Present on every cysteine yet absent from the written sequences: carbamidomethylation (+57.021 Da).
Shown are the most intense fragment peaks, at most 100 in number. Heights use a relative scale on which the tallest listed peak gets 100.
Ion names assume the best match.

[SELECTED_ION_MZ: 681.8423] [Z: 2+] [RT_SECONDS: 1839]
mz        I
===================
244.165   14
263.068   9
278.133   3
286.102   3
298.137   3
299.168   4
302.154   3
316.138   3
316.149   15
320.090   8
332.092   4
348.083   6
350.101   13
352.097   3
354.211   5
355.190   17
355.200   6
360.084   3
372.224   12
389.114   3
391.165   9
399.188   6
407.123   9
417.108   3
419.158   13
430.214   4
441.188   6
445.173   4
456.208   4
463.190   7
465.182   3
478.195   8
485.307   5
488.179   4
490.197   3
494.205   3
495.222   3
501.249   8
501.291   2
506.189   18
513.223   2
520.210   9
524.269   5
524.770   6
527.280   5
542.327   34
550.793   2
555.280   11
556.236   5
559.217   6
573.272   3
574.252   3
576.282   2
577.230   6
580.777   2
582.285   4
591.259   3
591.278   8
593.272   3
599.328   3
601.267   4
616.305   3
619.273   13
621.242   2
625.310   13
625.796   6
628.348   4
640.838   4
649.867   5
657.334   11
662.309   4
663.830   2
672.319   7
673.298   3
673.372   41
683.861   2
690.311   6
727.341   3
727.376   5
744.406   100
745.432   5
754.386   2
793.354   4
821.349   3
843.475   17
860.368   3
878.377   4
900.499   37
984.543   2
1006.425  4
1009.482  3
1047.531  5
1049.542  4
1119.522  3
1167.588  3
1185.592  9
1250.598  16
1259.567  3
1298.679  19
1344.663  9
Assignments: 244.165 -> y2+; 372.224 -> y3+; 485.307 -> y4+; 542.327 -> y5+; 673.372 -> y6+; 744.406 -> y7+; 843.475 -> y8+; 900.499 -> y9+; 1047.531 -> y10+; 524.269 -> y10++; 625.310 -> y12++; 316.149 -> b3+; 463.190 -> b4+; 520.210 -> b5+; 619.273 -> b6+; 690.311 -> b7+; 821.349 -> b8+; 878.377 -> b9+; 1119.522 -> b11+; 354.211 -> y3-H2O+; 355.200 -> y3-NH3+; 727.376 -> y7-NH3+; 573.272 -> y11-NH3++; 1185.592 -> y12-CH4SO+; 616.305 -> y12-H2O++; 298.137 -> b3-H2O+; 399.188 -> b4-CH4SO+; 445.173 -> b4-H2O+; 456.208 -> b5-CH4SO+; 555.280 -> b6-CH4SO+; 601.267 -> b6-H2O+; 860.368 -> b9-H2O+; 591.278 -> a6+; 793.354 -> a8+; 263.068 -> int(DM[Oxidation]); 302.154 -> int(VAM); 320.090 -> int(DM[Oxidation]G); 332.092 -> int(SDM[Oxidation]-H2O); 350.101 -> int(SDM[Oxidation]); 407.123 -> int(SDM[Oxidation]G); 419.158 -> int(DM[Oxidation]GV); 430.214 -> int(MGLQ); 524.770 -> y10++ isotope
Leading candidate: LSDM[Oxidation]GVAMGLQPK
Estimated confidence: very high
Chemical formula: C57H99N15O19S2
Mass error: +1.3 ppm
Matched intensity: 63%
Backbone bonds with an ion: 10 of 12
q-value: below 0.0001
Protein: Nonspecific lipid-transfer protein (CCNA_02337, A0A0H3CBU0)
Protein's organism: Caulobacter vibrioides
Neutral mass: 1361.670 Da
Residues whose order the peaks leave open: S2-D3, P12-K13

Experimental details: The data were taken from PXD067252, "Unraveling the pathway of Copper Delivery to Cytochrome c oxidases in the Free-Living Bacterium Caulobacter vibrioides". The sample was taken from Caulobacter vibrioides NA1000. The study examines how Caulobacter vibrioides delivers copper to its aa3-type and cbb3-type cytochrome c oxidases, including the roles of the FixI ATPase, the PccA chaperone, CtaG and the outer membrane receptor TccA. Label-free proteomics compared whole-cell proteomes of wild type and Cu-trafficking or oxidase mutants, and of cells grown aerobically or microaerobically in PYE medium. Conditions of this sample: strain: NA1000; material: whole cells. Enzymatic digestion was performed using trypsin. MS used: timsTOF Pro.